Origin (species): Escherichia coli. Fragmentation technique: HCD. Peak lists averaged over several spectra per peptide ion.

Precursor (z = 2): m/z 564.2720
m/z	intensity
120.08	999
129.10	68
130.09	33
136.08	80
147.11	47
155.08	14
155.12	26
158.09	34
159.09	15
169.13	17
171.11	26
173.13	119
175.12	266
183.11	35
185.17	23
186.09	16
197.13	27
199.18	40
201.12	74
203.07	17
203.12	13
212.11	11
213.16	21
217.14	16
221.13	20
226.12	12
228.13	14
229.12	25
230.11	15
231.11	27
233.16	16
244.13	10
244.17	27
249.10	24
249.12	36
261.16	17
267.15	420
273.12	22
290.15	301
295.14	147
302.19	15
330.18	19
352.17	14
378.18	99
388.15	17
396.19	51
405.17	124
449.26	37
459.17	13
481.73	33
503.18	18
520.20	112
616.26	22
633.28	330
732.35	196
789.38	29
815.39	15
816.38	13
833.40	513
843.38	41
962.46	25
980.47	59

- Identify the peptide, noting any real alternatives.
  FFTVLDDDR (99%)

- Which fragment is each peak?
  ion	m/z
imm F	120.08
y1-NH3+	158.09
int TV-CO	173.13
y1+	175.12
int TV-H2O	183.11
int VL-CO	185.17
int TV	201.12
int VL	213.16
int FT-CO	221.13
int LD	229.12
int FT-H2O	231.11
int FT	249.12
a2+	267.15
y2-NH3+	273.12
y2+	290.15
b2+	295.14
b3-H2O+	378.18
y3-NH3+	388.15
b3+	396.19
y3+	405.17
int LDDD	459.17
y8-H2O++	481.73
y4-NH3+	503.18
y4+	520.20
y5-NH3+	616.26
y5+	633.28
y6+	732.35
y7-H2O+	815.39
y7-NH3+	816.38
y7+	833.40
y8-H2O+	962.46
y8+	980.47

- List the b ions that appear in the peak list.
  b2 and b3.

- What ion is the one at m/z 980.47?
  The signal at m/z 980.47 corresponds to y8+, namely the last 8 residues (FTVLDDDR), charge 1+.

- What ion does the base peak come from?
  The signal at m/z 120.08 corresponds to imm F, namely the immonium ion of phenylalanine.